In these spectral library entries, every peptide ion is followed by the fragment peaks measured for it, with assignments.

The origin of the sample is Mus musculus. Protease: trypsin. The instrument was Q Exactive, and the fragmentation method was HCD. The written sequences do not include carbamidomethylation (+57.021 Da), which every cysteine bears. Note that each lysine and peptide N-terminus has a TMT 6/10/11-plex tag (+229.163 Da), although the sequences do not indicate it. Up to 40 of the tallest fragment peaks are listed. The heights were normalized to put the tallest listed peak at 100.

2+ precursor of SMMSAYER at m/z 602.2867
101.071	7	?
102.055	11	Imm-E
104.053	8	Imm-M
110.071	61	?
112.087	14	Imm-R-NH3
115.087	6	?
116.071	15	?
136.075	66	Imm-Y
158.092	18	y_1-NH3
175.119	100	y_1
188.159	7	?
193.108	8	?
225.098	8	?
230.170	71	cleaved tag
248.180	8	?
269.124	9	?
287.134	10	y_2-NH3
289.207	7	a_1
293.112	6	YE internal
317.202	17	b_1
376.275	8	?
448.242	18	b_2
450.197	9	y_3-NH3
465.740	7	?
579.282	17	b_3
648.303	12	b_4-H2O
666.314	35	b_4
674.318	8	?
709.356	12	a_5
719.341	9	b_5-H2O
737.351	44	b_5
756.332	7	y_6
872.419	8	a_6
887.374	10	y_7
900.413	13	b_6
974.405	12	?
1045.441	17	?
1046.439	29	?
1048.448	17	?
1049.447	22	?
Probability correct: 0.99

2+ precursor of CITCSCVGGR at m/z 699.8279
110.072	12	?
112.087	17	Imm-R-NH3
133.043	51	Imm-C(cam)
158.092	42	y_1-NH3
173.150	18	?
175.119	59	y_1
176.160	16	?
188.160	13	?
221.103	65	?
230.170	100	cleaved tag
239.114	13	?
272.135	21	y_3-NH3
289.162	13	y_3
345.225	12	?
358.229	13	?
362.206	39	a_1
390.201	70	b_1
475.290	15	a_2
503.285	27	b_2
528.298	21	?
604.332	28	b_3
633.376	11	?
635.294	14	y_6
654.322	15	?
722.369	11	?
764.363	24	b_4
776.380	11	?
795.324	15	y_7
835.391	12	?
851.396	25	b_5
896.371	35	y_8
920.415	13	?
983.432	16	a_6
1009.455	31	y_9
1011.425	29	b_6
1169.486	30	?
1240.523	33	?
1241.522	67	?
1243.532	49	?
1244.530	54	?
Probability correct: 0.99

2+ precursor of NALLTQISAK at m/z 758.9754
101.071	6	Imm-Q
102.055	6	?
110.071	21	?
120.081	12	?
136.076	12	?
173.149	7	?
175.119	10	?
176.159	7	?
188.159	7	?
230.113	5	TQ internal
230.170	100	cleaved tag
248.180	35	?
316.218	8	a_1
344.212	38	b_1
376.275	49	y_1
387.255	20	a_2
415.250	60	b_2
447.312	20	y_2
500.339	10	a_3
528.334	65	b_3
534.344	43	y_3
574.303	7	?
641.417	35	b_4
647.428	19	y_4
724.454	6	b_5-H2O
742.465	18	b_5
750.462	9	p-NH3++
775.486	13	y_5
842.527	5	a_6
852.512	9	b_6-H2O
870.523	23	b_6
876.533	27	y_6
903.461	6	?
983.607	13	b_7
989.619	15	y_7
1102.703	8	y_8
1358.822	8	?
1359.818	17	?
1361.832	8	?
1362.830	8	?
Probability correct: 0.99

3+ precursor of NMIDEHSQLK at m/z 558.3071
102.055	13	Imm-E
110.071	100	Imm-H
120.081	6	?
136.075	18	?
156.077	5	?
158.092	3	?
175.119	7	?
216.098	3	SQ internal
221.103	6	?
225.098	3	HS internal
230.170	28	cleaved tag
241.081	3	?
248.180	13	?
249.098	7	EH-H2O internal
267.108	7	EH internal
276.166	5	?
322.187	3	?
336.130	3	?
344.213	15	b_1
376.275	24	y_1
447.258	5	a_2
463.807	3	?
475.253	17	b_2
485.236	4	b_6++
489.359	16	y_2
491.248	4	?
519.251	6	?
519.746	3	b_7-H2O++
526.330	8	?
588.337	5	b_3
600.390	5	y_3-NH3
617.417	9	y_3
632.334	4	?
676.341	5	?
703.364	33	b_4
704.449	18	y_4
747.314	3	?
767.359	2	?
804.410	5	a_5
832.406	19	b_5
Probability correct: 0.99

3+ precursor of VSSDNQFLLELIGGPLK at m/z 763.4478
110.071	22	?
120.081	100	Imm-F
136.075	10	?
175.119	15	?
183.149	13	?
199.180	11	LL-CO internal
227.175	9	LL internal
230.170	52	cleaved tag
243.134	16	LE internal
248.180	40	?
326.170	11	?
329.238	7	b_1
356.217	6	LLE internal
366.689	10	?
375.203	19	?
376.275	52	y_1
416.270	6	b_2
422.205	7	?
430.719	46	?
433.297	24	?
489.359	8	y_2
495.739	8	?
504.253	48	?
546.380	10	?
560.794	13	?
586.412	35	y_3
602.313	12	?
618.328	17	b_4
643.433	35	y_4
700.454	66	y_5
715.396	14	?
732.370	9	b_5
813.539	17	y_6
846.435	22	?
860.430	66	b_6
959.522	10	?
960.524	12	?
979.499	7	a_7
1007.498	41	b_7
1120.582	21	b_8
Probability correct: 0.99